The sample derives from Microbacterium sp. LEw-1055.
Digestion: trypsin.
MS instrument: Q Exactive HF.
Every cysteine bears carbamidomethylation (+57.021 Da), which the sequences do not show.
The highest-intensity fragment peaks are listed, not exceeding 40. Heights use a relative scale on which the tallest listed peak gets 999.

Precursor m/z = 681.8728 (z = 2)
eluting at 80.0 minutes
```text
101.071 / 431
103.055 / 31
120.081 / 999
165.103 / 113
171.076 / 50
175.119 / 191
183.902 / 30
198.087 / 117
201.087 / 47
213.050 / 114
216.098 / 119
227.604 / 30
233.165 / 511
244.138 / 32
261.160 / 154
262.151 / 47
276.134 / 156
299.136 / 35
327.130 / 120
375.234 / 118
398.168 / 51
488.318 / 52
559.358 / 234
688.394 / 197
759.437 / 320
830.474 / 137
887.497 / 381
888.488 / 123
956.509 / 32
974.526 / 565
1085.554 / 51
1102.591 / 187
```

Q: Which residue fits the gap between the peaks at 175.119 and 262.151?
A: Observed 87.032, residue mass 87.032, matched to serine (S).

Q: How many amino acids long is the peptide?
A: Residues: 13.

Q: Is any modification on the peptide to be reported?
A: Modifications to report: none.

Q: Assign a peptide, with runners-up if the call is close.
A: LFQSGAAEAILSR (confidence 99%)

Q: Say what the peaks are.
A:
101.071,immonium Q
120.081,immonium F
175.119,y_1
198.087,internal-QS-H2O
201.087,internal-AE
216.098,internal-QS
233.165,a_2
244.138,y_2-H2O
261.160,b_2
262.151,y_2
276.134,internal-FQ
375.234,y_3
488.318,y_4
559.358,y_5
688.394,y_6
759.437,y_7
830.474,y_8
887.497,y_9
956.509,y_10-H2O
974.526,y_10
1085.554,y_11-NH3
1102.591,y_11